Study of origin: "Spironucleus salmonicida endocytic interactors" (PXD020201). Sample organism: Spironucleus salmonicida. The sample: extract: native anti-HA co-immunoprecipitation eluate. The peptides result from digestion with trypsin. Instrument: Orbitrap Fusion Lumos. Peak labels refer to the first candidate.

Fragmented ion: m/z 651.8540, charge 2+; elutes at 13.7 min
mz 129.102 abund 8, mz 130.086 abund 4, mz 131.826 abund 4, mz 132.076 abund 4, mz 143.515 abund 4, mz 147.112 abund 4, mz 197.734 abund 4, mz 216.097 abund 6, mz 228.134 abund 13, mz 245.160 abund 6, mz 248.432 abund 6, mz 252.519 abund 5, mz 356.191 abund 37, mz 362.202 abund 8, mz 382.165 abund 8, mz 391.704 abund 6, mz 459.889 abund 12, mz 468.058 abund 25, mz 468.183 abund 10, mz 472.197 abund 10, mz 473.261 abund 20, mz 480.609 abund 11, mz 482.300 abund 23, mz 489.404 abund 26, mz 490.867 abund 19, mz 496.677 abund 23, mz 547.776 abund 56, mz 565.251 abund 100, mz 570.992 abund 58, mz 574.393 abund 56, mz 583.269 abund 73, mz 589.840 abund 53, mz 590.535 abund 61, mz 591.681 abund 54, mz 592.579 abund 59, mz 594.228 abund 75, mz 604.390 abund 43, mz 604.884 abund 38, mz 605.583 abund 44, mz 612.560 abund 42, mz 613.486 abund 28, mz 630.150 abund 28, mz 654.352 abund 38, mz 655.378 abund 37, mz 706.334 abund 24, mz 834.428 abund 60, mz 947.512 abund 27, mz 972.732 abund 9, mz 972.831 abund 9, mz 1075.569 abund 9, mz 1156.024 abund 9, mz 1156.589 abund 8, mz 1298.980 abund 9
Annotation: y1-H2O (129.10), y1-NH3 (130.09), y1 (147.11), b2 (228.13), b3 (356.19), y3 (362.20), y6 (706.33), y7 (834.43), y8 (947.51), y9 (1075.57), b10 (1156.59)
Candidate sequences:
1) LNQIKDTQSQK - highly likely
Molecular formula: C54H95N17O20 | Calculated mass: 1301.6939 Da | Precursor error: -0.4 ppm | Matched intensity: 14% | From protein: Dynein heavy chain (SS50377_12114, V6LU11) | Organism: Spironucleus salmonicida | Observed mass: 1301.693 Da